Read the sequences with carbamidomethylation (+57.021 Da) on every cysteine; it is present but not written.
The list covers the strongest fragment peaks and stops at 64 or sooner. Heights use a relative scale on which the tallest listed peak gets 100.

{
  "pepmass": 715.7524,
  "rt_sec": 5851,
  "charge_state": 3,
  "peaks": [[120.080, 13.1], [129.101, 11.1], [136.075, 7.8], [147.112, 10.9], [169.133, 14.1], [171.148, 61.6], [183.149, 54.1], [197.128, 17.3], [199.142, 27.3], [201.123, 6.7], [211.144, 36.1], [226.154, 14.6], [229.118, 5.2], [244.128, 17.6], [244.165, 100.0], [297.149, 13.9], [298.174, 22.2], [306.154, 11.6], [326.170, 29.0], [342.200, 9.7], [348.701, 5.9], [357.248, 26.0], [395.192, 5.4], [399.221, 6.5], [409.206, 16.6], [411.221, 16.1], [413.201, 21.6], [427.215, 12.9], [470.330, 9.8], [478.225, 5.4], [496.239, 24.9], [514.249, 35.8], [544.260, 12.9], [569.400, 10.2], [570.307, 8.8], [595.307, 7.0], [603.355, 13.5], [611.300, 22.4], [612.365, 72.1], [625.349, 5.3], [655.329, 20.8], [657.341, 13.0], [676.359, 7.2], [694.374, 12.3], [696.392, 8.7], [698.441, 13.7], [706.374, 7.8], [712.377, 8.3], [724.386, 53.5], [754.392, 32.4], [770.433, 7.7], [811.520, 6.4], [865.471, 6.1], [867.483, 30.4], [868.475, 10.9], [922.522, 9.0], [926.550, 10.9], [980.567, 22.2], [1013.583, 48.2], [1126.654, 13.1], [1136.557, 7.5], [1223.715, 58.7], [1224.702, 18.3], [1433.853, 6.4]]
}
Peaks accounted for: 129.101 -> y1-H2O+ | 147.112 -> y1+ | 169.133 -> int. VP-CO | 171.148 -> a2+ | 183.149 -> int. PI-CO | 197.128 -> int. VP | 199.142 -> b2+ | 201.123 -> int. LS | 211.144 -> int. PI | 226.154 -> y2-H2O+ | 229.118 -> int. VE | 244.165 -> y2+ | 298.174 -> int. SPI | 326.170 -> int. PVE | 342.200 -> int. LEV | 357.248 -> y3+ | 399.221 -> int. TSPI | 413.201 -> int. PLSD | 427.215 -> int. PVET | 470.330 -> y4+ | 514.249 -> int. PVETS | 569.400 -> y5+ | 603.355 -> y11-H2O++ | 611.300 -> int. PVETSP | 612.365 -> y11++ | 625.349 -> b6+ | 655.329 -> int. PLSDLE | 694.374 -> b7-H2O+ | 698.441 -> y6+ | 712.377 -> b7+ | 811.520 -> y7+ | 867.483 -> y16-NH3++ | 922.522 -> b9+ | 926.550 -> y8+ | 1013.583 -> y9+ | 1126.654 -> y10+ | 1223.715 -> y11+ | 1433.853 -> y13+
Putative peptide: VVPVETSPIPLSDLEVIIPK (very strong)
PTMs: none | Calculated monoisotopic mass: 2144.2344 Da | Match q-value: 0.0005 | Observed mass: 2144.235 Da

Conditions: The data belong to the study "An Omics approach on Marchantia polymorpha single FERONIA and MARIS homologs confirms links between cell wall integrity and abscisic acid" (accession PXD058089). This one is from Marchantia polymorpha. The sample: run type: fraction series; material: thallus with rhizoids; pooled conditions: Tak-1, Tak-2, Mpfer-1, Mpmri-1; extract: strong cation exchange fractionation; fraction: SCX fraction 5. Cleavage enzyme: trypsin. Measured on Q Exactive Plus (HCD).